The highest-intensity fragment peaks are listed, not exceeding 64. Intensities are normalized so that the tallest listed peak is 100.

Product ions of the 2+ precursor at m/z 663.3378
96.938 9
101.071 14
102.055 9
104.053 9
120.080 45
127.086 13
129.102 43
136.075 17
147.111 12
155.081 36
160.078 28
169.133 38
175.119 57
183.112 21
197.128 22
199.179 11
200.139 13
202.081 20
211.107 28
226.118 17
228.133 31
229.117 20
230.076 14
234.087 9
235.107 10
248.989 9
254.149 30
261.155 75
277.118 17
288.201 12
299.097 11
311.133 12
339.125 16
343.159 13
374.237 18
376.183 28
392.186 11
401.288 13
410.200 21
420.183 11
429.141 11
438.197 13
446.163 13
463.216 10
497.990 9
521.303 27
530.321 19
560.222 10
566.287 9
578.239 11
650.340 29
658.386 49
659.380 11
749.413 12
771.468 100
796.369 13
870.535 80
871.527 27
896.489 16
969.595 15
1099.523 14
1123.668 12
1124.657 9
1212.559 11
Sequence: INDSFVEFINK
ID confidence: secure, 99%
Modified residues: none
Formula: C61H92N14O19
Theoretical neutral mass: 1324.6663 Da
Source protein: UDP-N-acetylmuramate--L-alanine ligase (murC, A0A0K2G878)
Position in protein: 231-241
Species: Nitrospira moscoviensis
Measured neutral mass: 1324.661 Da
Assignments: 147.111 -> y1+, 261.155 -> y2+, 374.237 -> y3+, 521.303 -> y4+, 650.340 -> y5+, 749.413 -> y6+, 896.489 -> y7+, 228.133 -> b2+, 343.159 -> b3+, 129.102 -> y1-H2O+, 211.107 -> b2-NH3+, 560.222 -> b5-NH3+, 200.139 -> a2+, 376.183 -> internal-FVE, 463.216 -> internal-SFVE, 102.055 -> immonium E, 120.080 -> immonium F
Probable co-eluting peptide: SNGPVVLQELIR, charge 2, m/z 662.88; its peaks: 175.119 -> y1+, 202.081 -> b2+, 288.201 -> y2+, 658.386 -> y5+, 771.468 -> y6+, 870.535 -> y7+, 969.595 -> y8+, 1123.668 -> y10+

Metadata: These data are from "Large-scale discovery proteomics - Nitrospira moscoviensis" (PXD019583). Species sampled: Nitrospira moscoviensis. The sample: run type: fraction series; strain: M-1; genome: NZ_CP011801.1; material: cells; medium: NOB mineral salts medium with nitrite; setting: membrane bioreactor, steady state; extract: soluble protein fraction, high pH reversed-phase fractionated; fraction: high pH fraction 5. The peptides come from proteins digested with trypsin. Mass spectrometer: Q Exactive.